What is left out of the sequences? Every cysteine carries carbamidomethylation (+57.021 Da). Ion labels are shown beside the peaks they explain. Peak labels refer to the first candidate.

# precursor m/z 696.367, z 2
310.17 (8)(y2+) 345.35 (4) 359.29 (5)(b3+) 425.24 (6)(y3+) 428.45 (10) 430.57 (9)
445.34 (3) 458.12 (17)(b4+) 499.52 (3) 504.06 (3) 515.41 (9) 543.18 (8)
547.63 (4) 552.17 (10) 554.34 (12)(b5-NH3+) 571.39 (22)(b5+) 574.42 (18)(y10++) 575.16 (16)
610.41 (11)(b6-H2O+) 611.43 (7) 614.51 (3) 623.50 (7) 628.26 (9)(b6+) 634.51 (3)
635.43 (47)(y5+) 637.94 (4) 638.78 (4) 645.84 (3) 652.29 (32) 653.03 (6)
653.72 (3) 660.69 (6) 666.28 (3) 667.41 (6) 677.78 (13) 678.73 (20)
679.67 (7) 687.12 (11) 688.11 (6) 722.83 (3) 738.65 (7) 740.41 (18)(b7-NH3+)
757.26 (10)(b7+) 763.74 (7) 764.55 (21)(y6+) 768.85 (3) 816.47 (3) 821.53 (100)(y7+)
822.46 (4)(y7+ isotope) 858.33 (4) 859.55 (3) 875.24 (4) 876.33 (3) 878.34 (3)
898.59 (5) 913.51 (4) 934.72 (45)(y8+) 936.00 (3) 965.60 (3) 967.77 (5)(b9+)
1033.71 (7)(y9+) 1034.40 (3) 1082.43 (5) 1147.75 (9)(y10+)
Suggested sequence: IMNVIGEPIDER[Label:13C(6)]
Confidence: 0.99
Chemical formula: C53[13C]6H100N16O20S
Calculated mass: 1390.7222 Da
Bond coverage: 8 of 11
Protein match: ATP synthase F(1) complex catalytic subunit beta, mitochondrial (Atp5f1b, P56480)
Protein positions: 144-155
Taxon: Mus musculus
Measured neutral mass: 1390.719 Da

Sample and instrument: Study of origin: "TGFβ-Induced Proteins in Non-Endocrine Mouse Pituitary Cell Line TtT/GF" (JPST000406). The material is from Mus musculus. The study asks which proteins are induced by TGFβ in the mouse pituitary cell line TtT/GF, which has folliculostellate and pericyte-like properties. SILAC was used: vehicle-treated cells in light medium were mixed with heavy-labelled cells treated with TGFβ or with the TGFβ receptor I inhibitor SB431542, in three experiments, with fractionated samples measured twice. Conditions of this sample: strain: TtT/GF; material: cultured cells; silac mix: vehicle (light) and SB431542 TGFβ receptor I inhibitor (heavy); fraction: fraction 7. The digestion used trypsin. Instrument | LTQ Orbitrap. MS2 resolution: low (0.5 m/z tolerance).